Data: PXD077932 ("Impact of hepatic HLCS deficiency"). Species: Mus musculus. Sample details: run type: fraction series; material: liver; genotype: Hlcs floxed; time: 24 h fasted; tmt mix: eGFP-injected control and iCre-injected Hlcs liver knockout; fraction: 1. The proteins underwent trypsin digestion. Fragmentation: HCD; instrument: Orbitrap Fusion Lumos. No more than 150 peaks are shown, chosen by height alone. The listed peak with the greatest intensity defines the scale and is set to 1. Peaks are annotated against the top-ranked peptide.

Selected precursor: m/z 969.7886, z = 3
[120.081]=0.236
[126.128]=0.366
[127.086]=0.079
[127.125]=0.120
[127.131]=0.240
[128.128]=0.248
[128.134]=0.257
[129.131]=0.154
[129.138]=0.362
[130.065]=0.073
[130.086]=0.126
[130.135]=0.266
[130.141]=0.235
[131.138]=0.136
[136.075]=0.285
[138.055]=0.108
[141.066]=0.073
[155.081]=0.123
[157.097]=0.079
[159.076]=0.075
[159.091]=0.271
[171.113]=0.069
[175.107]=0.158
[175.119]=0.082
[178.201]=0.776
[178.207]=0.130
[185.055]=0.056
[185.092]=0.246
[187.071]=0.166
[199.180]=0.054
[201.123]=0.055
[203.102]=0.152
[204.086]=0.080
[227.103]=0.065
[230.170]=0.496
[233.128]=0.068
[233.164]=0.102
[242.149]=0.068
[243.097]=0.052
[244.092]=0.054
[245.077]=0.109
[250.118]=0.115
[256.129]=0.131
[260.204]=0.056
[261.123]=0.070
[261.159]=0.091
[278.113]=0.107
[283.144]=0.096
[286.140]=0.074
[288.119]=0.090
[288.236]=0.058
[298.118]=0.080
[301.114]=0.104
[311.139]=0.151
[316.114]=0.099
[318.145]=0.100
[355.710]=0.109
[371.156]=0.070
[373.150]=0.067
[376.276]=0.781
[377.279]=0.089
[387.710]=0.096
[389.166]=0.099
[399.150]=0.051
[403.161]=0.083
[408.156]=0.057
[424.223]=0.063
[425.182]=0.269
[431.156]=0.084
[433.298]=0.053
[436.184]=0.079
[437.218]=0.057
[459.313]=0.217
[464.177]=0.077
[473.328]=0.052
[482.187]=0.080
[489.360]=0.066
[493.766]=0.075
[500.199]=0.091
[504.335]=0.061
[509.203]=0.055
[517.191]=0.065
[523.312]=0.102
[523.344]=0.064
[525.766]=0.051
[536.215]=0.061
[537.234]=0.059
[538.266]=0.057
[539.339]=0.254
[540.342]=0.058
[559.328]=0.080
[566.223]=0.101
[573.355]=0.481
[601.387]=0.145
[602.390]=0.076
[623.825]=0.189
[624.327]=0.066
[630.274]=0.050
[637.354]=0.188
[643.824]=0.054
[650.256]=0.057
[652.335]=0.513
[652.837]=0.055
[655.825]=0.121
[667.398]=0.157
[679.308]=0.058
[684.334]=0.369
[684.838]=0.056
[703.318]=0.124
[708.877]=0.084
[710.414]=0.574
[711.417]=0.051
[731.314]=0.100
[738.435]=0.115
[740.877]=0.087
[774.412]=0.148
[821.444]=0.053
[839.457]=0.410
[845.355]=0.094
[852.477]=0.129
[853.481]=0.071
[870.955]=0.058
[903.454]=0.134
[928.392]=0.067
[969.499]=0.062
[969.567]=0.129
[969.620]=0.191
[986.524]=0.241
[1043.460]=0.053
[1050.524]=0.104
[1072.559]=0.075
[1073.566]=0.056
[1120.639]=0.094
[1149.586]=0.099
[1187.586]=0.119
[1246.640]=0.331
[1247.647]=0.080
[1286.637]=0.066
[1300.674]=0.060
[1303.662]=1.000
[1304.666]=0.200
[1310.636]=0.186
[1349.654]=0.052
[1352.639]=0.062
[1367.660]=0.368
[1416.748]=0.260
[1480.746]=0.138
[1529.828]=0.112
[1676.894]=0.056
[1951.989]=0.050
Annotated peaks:
120.081: imm. F
126.128: reporter
127.125: reporter
127.131: reporter
128.128: reporter
128.134: reporter
129.131: reporter
129.138: reporter
130.135: reporter
130.141: reporter
131.138: reporter
136.075: imm. Y
159.091: imm. W
175.107: a2
185.092: b2-H2O
203.102: b2
230.170: intact tag
256.129: b3-H2O
288.119: internal-TAD
301.114: internal-GEN
316.114: internal-ADE
318.145: internal-GPY
355.710: y4-CH4SO^2
371.156: b4-H2O
373.150: internal-EWG
376.276: y1
377.279: y1 13C
387.710: y4^2
389.166: b4
424.223: internal-YFL
425.182: internal-NYF
431.156: internal-DEW
459.313: y2-CH4SO
464.177: internal-GENY
493.766: y6-CH4SO^2
500.199: b5-H2O
523.312: y2
525.766: y6^2
537.234: internal-PYFE
538.266: internal-NYFL
573.355: y3-CH4SO
623.825: y8-CH4SO^2
624.327: y8-CH4SO^2 13C
637.354: y3
652.335: y9-CH4SO^2
652.837: y9-CH4SO^2 13C
655.825: y8^2
684.334: y9^2
684.838: y9^2 13C
708.877: y10-CH4SO^2
710.414: y4-CH4SO
711.417: y4-CH4SO 13C
740.877: y10^2
774.412: y4
839.457: y5-CH4SO
870.955: y12^2
903.454: y5
986.524: y6-CH4SO
1050.524: y6
1149.586: y7-CH4SO
1246.640: y8-CH4SO
1247.647: y8-CH4SO 13C
1303.662: y9-CH4SO
1304.666: y9-CH4SO 13C
1310.636: y8
1349.654: y9-H2O
1367.660: y9
1416.748: y10-CH4SO
1480.746: y10
1529.828: y11-CH4SO
1676.894: y12-CH4SO
Matches:
- TTADEWGENYFLIGPYFEHNM[Oxidation]K[TMT6plex] (0.99)
Mods: oxidation on M21 and a TMT 6/10/11-plex tag on K22 | Formula: C131[13C]4H188N29[15N]O40S | Calculated monoisotopic mass: 2906.3424 Da | Cleavages seen: 12 of 21 | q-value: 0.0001 | Protein match: Glycogen [starch] synthase, liver (Gys2, Q8VCB3) | Location: 54-75 | Organism: Mus musculus | Measured neutral mass: 2906.344 Da